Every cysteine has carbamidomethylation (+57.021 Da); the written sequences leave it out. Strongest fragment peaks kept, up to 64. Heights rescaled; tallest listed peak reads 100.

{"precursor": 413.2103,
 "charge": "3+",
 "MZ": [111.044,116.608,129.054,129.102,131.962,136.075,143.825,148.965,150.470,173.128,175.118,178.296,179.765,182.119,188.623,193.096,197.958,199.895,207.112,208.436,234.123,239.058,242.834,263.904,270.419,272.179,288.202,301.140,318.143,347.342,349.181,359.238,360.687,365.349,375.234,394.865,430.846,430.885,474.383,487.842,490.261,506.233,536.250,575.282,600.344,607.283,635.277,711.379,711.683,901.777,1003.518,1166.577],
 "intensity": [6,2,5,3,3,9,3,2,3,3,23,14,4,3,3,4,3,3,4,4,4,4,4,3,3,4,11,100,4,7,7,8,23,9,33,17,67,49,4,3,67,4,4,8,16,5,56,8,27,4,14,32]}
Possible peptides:
1. AYRDELDSLR 0.99
Mods: none | Chemical formula: C52H84N16O19 | Neutral mass: 1236.609 Da
Identified fragments: 136.075 is immonium Y, 175.118 is y1, 207.112 is a2, 288.202 is y2, 318.143 is b5²⁺, 375.234 is y3, 490.261 is y4, 506.233 is b4, 575.282 is y9-NH3²⁺, 607.283 is a5, 635.277 is b5, 1003.518 is y8, 1166.577 is y9

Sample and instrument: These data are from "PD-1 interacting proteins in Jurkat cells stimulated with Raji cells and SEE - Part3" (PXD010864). Species sampled: Homo sapiens. The sample: strain: Jurkat T cells with Raji B cells; material: cell lysate; extract: Strep-Tactin affinity purification of PD-1 complexes. Enzymatic digestion was performed using trypsin. MS/MS acquired on Orbitrap Fusion Lumos. Processing: isotope clusters collapsed and converted to charge 1; other peaks left as measured.